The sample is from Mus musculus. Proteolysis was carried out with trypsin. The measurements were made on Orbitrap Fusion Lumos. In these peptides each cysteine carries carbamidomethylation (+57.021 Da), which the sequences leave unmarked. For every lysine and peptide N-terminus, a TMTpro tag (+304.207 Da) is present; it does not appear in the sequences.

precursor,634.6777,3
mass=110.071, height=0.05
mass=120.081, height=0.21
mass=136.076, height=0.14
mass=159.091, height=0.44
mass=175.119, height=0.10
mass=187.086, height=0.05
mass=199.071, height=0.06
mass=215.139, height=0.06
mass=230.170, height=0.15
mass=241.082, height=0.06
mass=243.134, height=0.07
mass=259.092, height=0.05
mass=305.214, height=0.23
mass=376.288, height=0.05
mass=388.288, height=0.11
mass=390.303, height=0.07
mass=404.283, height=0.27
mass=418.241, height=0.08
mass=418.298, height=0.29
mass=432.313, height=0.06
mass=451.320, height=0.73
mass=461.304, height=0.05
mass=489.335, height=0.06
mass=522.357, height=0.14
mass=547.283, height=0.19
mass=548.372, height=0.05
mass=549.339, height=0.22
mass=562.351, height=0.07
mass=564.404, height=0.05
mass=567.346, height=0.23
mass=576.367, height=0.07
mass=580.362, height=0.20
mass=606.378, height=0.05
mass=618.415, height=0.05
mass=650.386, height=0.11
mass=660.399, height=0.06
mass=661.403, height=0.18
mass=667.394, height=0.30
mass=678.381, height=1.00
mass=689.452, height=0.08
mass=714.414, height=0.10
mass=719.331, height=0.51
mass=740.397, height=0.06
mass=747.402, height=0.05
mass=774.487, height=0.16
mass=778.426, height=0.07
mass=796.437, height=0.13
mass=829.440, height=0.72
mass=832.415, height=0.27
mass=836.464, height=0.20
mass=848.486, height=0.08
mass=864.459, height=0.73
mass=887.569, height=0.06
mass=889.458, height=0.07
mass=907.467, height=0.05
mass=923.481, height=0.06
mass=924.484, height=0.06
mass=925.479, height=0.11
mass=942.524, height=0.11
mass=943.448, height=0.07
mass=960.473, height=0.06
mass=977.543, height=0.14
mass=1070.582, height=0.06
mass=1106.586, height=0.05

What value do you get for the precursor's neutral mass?
From (m/z − 1.00728) × 3 we get 1901.011 Da.

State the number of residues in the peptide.
Its length is 10 residues.

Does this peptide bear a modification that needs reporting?
No reportable modification.

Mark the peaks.
451.320  y1 +K
580.362  y2 +E
667.394  y3 +S
796.437  y4 +E
925.479  y5 +E
418.298  b1 +L
549.339  b2 +M
678.381  b3 +E
864.459  b4 +W
977.543  b5 +L
1106.586  b6 +E
562.351  y2-H2O
778.426  y4-H2O
907.467  y5-H2O
390.303  a1
650.386  a3
836.464  a4
215.139  internal-LE-CO
241.082  internal-EE-H2O
243.134  internal-LE
259.092  internal-EE
159.091  immonium W
305.214  tag ion

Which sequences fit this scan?
LMEWLEESEK 0.99

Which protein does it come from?
Dystonin (Dst, Q91ZU6), residues 6538 to 6547.

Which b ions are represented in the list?
b1, b2, b3, b4, b5 and b6.